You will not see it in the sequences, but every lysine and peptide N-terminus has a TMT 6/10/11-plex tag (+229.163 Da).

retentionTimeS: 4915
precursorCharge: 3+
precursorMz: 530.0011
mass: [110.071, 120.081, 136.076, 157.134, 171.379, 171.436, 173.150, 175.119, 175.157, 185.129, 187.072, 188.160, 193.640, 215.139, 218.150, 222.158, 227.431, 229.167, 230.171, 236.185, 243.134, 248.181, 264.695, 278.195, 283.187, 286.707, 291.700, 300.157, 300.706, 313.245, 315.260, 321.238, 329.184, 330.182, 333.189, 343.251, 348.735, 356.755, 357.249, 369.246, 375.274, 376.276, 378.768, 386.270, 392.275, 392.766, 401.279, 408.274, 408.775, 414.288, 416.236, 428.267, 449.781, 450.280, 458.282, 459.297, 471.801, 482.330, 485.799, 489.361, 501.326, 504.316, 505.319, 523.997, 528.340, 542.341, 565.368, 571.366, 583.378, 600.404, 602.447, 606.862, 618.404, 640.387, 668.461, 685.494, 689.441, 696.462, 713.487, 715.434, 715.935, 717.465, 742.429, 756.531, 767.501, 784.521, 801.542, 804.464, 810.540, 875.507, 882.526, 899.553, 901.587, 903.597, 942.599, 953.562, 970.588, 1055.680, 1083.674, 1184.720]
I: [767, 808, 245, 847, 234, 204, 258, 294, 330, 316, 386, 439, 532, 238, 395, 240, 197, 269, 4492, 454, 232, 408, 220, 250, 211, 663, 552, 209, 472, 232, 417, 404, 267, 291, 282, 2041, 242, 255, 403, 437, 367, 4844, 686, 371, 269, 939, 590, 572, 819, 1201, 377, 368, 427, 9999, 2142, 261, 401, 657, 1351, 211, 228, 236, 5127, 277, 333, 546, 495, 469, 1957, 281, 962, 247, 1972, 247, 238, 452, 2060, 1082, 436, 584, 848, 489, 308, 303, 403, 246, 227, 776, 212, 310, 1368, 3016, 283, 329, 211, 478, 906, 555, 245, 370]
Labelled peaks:
* 376.276 = y1
* 505.319 = y2
* 618.404 = y3
* 689.441 = y4
* 804.464 = y5
* 875.507 = y6
* 386.270 = b1
* 193.640 = b1++
* 600.404 = b3
* 300.706 = b3++
* 713.487 = b4
* 357.249 = b4++
* 784.521 = b5
* 392.766 = b5++
* 899.553 = b6
* 450.280 = b6++
* 970.588 = b7
* 485.799 = b7++
* 1083.674 = b8
* 542.341 = b8++
* 606.862 = b9++
* 1184.720 = y9-H2O
* 482.330 = b2-NH3
* 583.378 = b3-NH3
* 291.700 = b3-H2O++
* 696.462 = b4-NH3
* 348.735 = b4-NH3++
* 767.501 = b5-NH3
* 882.526 = b6-NH3
* 953.562 = b7-NH3
* 685.494 = a4
* 756.531 = a5
* 942.599 = a7
* 1055.680 = a8
* 523.997 = p-H2O+++
* 157.134 = internal LA-CO
* 185.129 = internal LA
* 187.072 = internal AD
* 215.139 = internal LT
* 243.134 = internal LE
* 300.157 = internal LAD
* 230.171 = whole tag
Peptide call: RLTLADALEK
Confidence: 99%
Also possible: -
Formula: C65[13C]8H128N16[15N]2O20
Precursor mass error: +3.4 ppm
Intensity explained: 66%
Bonds covered: 8 of 9
From protein: Interferon-related developmental regulator 2 (IFRD2, Q12894)
Protein positions: 116-125
Measured neutral mass: 1586.981 Da
Order not shown by the fragments: L2-T3

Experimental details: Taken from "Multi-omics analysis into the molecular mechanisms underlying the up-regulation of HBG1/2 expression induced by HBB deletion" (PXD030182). Organism(s): Homo sapiens. Cleavage enzyme: trypsin. Instrument and fragmentation method: LTQ Orbitrap, HCD.